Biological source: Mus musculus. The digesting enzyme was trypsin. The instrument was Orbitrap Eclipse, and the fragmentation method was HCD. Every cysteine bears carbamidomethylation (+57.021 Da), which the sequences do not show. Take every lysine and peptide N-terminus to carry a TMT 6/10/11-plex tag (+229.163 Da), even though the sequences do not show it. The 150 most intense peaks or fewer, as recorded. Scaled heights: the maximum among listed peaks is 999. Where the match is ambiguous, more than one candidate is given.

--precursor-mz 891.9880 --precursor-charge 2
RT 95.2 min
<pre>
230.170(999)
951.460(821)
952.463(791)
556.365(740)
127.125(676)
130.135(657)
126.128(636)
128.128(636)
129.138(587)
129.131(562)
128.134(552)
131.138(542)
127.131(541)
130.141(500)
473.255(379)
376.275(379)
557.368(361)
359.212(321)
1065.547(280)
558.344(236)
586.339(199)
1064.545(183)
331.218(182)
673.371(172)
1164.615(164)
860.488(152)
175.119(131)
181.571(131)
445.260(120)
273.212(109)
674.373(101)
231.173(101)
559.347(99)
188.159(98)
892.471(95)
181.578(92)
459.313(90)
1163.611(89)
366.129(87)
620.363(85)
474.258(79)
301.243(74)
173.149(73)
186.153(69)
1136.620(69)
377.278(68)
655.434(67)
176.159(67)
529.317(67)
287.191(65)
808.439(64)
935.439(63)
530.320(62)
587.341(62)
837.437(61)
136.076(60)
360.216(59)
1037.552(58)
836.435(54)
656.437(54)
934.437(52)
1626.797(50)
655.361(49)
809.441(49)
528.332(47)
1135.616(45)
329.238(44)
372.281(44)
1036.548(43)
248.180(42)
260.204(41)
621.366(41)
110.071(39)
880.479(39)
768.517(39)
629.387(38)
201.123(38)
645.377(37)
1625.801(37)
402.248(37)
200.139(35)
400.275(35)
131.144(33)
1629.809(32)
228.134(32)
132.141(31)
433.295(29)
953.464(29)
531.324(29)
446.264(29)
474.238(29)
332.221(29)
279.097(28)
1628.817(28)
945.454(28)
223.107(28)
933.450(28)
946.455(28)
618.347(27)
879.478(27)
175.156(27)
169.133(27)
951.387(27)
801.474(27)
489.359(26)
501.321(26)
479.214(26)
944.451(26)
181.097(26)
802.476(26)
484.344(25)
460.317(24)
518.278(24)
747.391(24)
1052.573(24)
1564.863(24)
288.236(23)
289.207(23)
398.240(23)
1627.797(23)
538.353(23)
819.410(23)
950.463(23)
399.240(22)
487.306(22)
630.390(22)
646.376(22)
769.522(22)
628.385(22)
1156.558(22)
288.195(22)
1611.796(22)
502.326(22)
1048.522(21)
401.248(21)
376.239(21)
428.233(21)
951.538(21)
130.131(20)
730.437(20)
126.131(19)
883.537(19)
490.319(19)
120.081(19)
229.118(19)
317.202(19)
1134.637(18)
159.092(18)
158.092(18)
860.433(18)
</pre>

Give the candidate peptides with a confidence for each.
ENLSYDLVPM[+15.9949]K (prob. 0.99)

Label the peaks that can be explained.
| m/z | ion |
|---|---|
| 376.28 | y1 |
| 620.36 | y3 |
| 359.21 | b1 |
| 473.26 | b2 |
| 586.34 | b3 |
| 673.37 | b4 |
| 836.44 | b5 |
| 951.46 | b6 |
| 1064.55 | b7 |
| 1163.61 | b8 |
| 459.31 | y2-64 |
| 556.37 | y3-64 |
| 655.43 | y4-64 |
| 768.52 | y5-64 |
| 655.36 | b4-18 |
| 819.41 | b5-17 |
| 933.45 | b6-18 |
| 934.44 | b6-17 |
| 331.22 | a1 |
| 445.26 | a2 |
| 558.34 | a3 |
| 645.38 | a4 |
| 808.44 | a5 |
| 1036.55 | a7 |
| 1135.62 | a8 |
| 366.13 | int(SYD) |
| 479.21 | int(LSYD) |
| 136.08 | Y immonium |
| 230.17 | whole tag |
| 126.13 | reporter ion |
| 126.13 | reporter ion |
| 127.13 | reporter ion |
| 127.13 | reporter ion |
| 128.13 | reporter ion |
| 128.13 | reporter ion |
| 129.13 | reporter ion |
| 129.14 | reporter ion |
| 130.13 | reporter ion |
| 130.14 | reporter ion |
| 130.14 | reporter ion |
| 131.14 | reporter ion |
| 131.14 | reporter ion |
| 132.14 | reporter ion isotope |
| 231.17 | whole tag isotope |
| 332.22 | a1 isotope |
| 360.22 | b1 isotope |
| 377.28 | y1 isotope |
| 446.26 | a2 isotope |
| 460.32 | y2-64 isotope |
| 474.26 | b2 isotope |
| 557.37 | y3-64 isotope |
| 559.35 | a3 isotope |
| 587.34 | b3 isotope |
| 621.37 | y3 isotope |
| 646.38 | a4 isotope |
| 656.44 | y4-64 isotope |
| 674.37 | b4 isotope |
| 769.52 | y5-64 isotope |
| 809.44 | a5 isotope |
| 952.46 | b6 isotope |
| 953.46 | b6 2nd isotope |

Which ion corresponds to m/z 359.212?
m/z 359.212 is b1: the first residue (E), charge 1+.

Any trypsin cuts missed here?
It has none.

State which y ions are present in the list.
y1 and y3.